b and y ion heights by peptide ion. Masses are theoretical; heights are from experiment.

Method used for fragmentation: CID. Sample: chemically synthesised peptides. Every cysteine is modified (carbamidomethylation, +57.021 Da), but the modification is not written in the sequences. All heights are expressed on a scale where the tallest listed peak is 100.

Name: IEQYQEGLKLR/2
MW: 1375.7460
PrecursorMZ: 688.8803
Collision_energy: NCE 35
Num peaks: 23
243.134 17 b2+
288.203 22 y2+
358.227 4 y6++
371.193 24 b3+
416.298 36 y3+
503.788 15 y8++
529.382 16 y4+
534.256 31 b4+
545.282 4 b9++
567.817 100 y9++
586.404 94 y5+
632.338 72 y10++
662.314 18 b5+
715.446 62 y6+
791.357 11 b6+
843.505 80 y7+
848.378 8 b7+
961.463 17 b8+
1006.568 84 y8+
1089.557 2 b9+
1134.627 42 y9+
1202.642 18 b10+
1263.669 4 y10+

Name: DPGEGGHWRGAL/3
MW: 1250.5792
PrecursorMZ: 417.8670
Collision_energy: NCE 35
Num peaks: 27
132.102 1 y1+
203.139 1 y2+
213.087 5 b2+
260.160 1 y3+
270.108 1 b3+
301.674 1 y5++
325.630 1 b7++
370.204 2 y6++
399.151 10 b4+
416.262 1 y4+
418.670 1 b8++
427.225 12 y8++
456.173 1 b5+
491.746 4 y9++
496.720 1 b9++
513.194 5 b6+
520.257 100 y10++
525.231 1 b10++
560.750 2 b11++
568.783 6 y11++
602.341 3 y5+
650.253 1 b7+
739.400 1 y6+
796.421 1 y7+
836.332 1 b8+
853.443 1 y8+
982.485 1 y9+

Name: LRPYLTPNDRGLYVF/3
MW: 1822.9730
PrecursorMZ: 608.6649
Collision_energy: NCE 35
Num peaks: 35
184.126 1 b3++
265.155 3 y2+
270.192 1 b2+
322.200 1 b5++
367.245 1 b3+
372.724 2 b6++
377.716 1 y6++
421.250 1 b7++
428.218 3 y3+
435.229 1 y7++
478.272 1 b8++
492.251 1 y8++
530.309 1 b4+
535.785 1 b9++
540.777 12 y9++
541.302 12 y4+
591.301 6 y10++
598.324 1 y5+
613.836 1 b10++
642.346 1 b11++
643.393 1 b5+
698.888 17 b12++
729.375 1 y12++
744.440 4 b6+
754.425 1 y6+
777.901 1 y13++
780.420 48 b13++
829.954 100 b14++
841.493 1 b7+
869.452 1 y7+
955.536 1 b8+
983.495 1 y8+
1070.563 1 b9+
1080.547 1 y9+
1181.595 1 y10+

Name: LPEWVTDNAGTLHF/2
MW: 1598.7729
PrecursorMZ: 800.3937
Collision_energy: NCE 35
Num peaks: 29
303.145 11 y2+
340.187 14 b3+
380.193 4 y7++
416.229 3 y3+
488.230 1 y9++
517.277 7 y4+
526.266 13 b4+
574.298 14 y5+
625.334 21 b5+
630.804 3 y11++
645.336 15 y6+
695.325 19 y12++
717.854 100 b13++
726.382 38 b6+
743.852 67 y13++
759.378 20 y7+
841.409 13 b7+
874.405 27 y8+
955.452 3 b8+
975.453 94 y9+
1026.489 6 b9+
1074.521 49 y10+
1083.510 2 b10+
1184.558 4 b11+
1260.601 27 y11+
1297.642 11 b12+
1389.643 14 y12+
1434.701 1 b13+
1486.696 1 y13+

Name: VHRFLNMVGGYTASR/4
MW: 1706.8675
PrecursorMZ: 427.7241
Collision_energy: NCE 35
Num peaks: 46
167.098 3 y3++
175.119 10 y1+
197.121 3 b3++
217.622 19 y4++
237.135 16 b2+
256.482 3 b6+++
262.151 36 y2+
270.656 8 b4++
299.153 4 y5++
300.162 2 b7+++
327.198 29 b5++
327.664 29 y6++
333.185 42 b8+++
333.188 42 y3+
352.192 4 b9+++
356.175 7 y7++
371.199 100 b10+++
384.219 42 b6++
393.236 5 b3+
405.709 16 y8++
425.554 1 b11+++
434.236 21 y4+
449.739 81 b7++
459.236 73 b12+++
471.229 3 y9++
482.915 16 b13+++
499.274 31 b8++
511.926 5 b14+++
527.784 28 b9++
528.251 28 y10++
536.940 5 y14+++
540.304 6 b4+
584.793 7 y11++
597.299 6 y5+
637.827 44 b11++
653.388 5 b5+
654.321 3 y6+
688.351 10 b12++
711.342 1 y7+
736.377 1 y13++
767.385 3 b14++
767.431 3 b6+
810.410 1 y8+
898.472 2 b7+
997.540 1 b8+
1111.583 1 b10+

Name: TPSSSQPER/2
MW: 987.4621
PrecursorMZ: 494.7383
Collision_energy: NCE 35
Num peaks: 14
175.119 11 y1+
199.108 31 b2+
286.140 11 b3+
373.172 20 b4+
401.214 80 y3+
444.215 100 y8++
460.204 14 b5+
529.273 21 y4+
588.262 17 b6+
616.305 59 y5+
685.315 11 b7+
703.337 42 y6+
790.369 75 y7+
814.358 16 b8+